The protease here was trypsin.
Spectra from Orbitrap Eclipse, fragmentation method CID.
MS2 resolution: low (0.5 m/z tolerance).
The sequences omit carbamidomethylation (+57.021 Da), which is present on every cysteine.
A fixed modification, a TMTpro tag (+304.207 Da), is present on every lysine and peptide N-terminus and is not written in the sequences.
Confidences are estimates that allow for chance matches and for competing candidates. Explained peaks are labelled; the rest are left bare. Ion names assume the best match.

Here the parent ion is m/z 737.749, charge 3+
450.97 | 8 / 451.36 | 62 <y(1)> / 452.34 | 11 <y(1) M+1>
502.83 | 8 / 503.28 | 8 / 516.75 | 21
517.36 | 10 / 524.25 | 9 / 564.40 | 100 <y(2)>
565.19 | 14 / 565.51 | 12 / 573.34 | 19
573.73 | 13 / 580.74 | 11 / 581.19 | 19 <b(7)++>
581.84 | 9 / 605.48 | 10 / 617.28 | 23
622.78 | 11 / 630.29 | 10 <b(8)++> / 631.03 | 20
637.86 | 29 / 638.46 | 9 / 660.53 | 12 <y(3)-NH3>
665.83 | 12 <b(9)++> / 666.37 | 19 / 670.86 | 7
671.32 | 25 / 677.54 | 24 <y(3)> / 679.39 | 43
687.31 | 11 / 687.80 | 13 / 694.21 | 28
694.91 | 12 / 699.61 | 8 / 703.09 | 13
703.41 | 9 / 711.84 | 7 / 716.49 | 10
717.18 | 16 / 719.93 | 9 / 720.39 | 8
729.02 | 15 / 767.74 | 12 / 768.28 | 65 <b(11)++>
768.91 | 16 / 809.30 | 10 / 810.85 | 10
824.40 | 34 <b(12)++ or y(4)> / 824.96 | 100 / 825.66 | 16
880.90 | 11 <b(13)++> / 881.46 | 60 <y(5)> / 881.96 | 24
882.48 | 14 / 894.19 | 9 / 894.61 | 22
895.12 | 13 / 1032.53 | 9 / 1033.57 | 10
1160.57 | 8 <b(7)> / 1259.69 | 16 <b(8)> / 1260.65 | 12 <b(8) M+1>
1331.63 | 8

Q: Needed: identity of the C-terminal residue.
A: K (lysine).

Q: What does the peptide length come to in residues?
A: 14 residues.

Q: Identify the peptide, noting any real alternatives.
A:
1. YSNTNYIVAGM(ox)IIK	confident, 99%

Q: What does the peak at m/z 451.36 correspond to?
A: Identity of m/z 451.36: y(1) - the last residue (K), charge 1+.